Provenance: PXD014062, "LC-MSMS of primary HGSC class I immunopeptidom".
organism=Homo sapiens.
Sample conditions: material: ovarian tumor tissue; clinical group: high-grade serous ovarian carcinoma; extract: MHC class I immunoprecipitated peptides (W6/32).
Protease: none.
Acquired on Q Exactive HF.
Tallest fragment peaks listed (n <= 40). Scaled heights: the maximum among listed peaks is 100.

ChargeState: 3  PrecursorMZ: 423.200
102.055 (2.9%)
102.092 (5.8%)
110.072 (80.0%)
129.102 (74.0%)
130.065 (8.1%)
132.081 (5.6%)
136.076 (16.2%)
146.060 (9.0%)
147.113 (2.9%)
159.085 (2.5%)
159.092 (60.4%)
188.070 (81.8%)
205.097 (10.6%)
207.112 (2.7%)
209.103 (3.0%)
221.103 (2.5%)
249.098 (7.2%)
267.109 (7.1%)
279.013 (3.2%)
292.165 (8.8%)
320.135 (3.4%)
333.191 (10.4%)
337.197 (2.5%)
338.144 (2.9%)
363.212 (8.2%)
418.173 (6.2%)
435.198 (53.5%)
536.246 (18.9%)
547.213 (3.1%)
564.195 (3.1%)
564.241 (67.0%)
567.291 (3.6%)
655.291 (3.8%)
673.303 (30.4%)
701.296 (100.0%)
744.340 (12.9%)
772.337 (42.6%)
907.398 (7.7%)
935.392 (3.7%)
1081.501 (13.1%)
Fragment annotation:
102.06  imm. E
110.07  imm. H
136.08  imm. Y
159.09  imm. W
205.10  y1+
209.10  int(HA)
249.10  int(EH-H2O)
267.11  int(EH)
292.17  int(YK)
320.14  int(EHA-H2O)
333.19  y2+
338.14  int(EHA)
418.17  b3-NH3+
435.20  b3+
536.25  a4+
547.21  b4-NH3+
564.24  b4+
567.29  y4+
673.30  a5+
701.30  b5+
744.34  a6+
772.34  b6+
907.40  a7+
935.39  b7+
Putative peptide: RYDEHAYKW
Conf.: confident, 99%
Bonds covered: 6 of 8 | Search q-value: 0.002 | Protein match: Gamma-butyrobetaine dioxygenase (BBOX1, O75936) | Position in protein: 132-140 | Protein's organism: Homo sapiens | Observed mass: 1266.578 Da